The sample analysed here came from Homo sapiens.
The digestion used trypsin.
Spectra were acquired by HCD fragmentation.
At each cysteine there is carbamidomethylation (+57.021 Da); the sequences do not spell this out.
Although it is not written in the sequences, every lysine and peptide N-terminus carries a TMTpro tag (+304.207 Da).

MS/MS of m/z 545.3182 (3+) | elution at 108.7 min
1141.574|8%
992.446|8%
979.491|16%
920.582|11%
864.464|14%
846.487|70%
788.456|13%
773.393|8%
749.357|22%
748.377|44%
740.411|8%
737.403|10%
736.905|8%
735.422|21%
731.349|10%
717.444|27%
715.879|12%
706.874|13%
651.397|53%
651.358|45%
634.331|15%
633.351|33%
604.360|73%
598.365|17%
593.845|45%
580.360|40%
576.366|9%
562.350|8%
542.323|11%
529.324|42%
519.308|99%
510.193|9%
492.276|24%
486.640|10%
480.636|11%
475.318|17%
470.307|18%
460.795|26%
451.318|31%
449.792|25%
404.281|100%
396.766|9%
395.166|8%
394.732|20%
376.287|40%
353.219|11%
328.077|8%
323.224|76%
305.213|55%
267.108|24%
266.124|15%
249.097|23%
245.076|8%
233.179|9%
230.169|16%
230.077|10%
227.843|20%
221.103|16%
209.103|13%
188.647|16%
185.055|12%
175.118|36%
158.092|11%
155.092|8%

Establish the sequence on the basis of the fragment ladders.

Precursor m/z = 545.3182, charge = 3+, neutral mass = 1632.933 Da.

y series, reading in from the C-terminus, initial value water plus a proton (19.018):
y1 451.318: +432.300 = K(+304.21)
y2 580.360: +129.042 = E
y3 651.397: +71.037 = A
y4 788.456: +137.059 = H
How far from the last y ion to MH+? 845.48 = a gap, not read here

b series | from N-terminus | start H+ (1.007):
b1 404.281: +403.274 = V with the terminal +304.21
b2 475.318: +71.037 = A
b3 604.360: +129.042 = E
b4 717.444: +113.084 = L/I
b5 846.487: +129.043 = E

So the match is VAEIEHAEK, and its mass works out to 1632.933 Da. Telling L from I takes more than these masses.

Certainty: 99%
Fragment ions: tag ion 305.213; a1 376.287; y4++ 394.732; b1 404.281; y1 451.318; b2 475.318; b6++ 492.276; y2-H2O 562.350; a3 576.366; y2 580.360; b3 604.360; y3 651.397; b4 717.444; y4 788.456; b5 846.487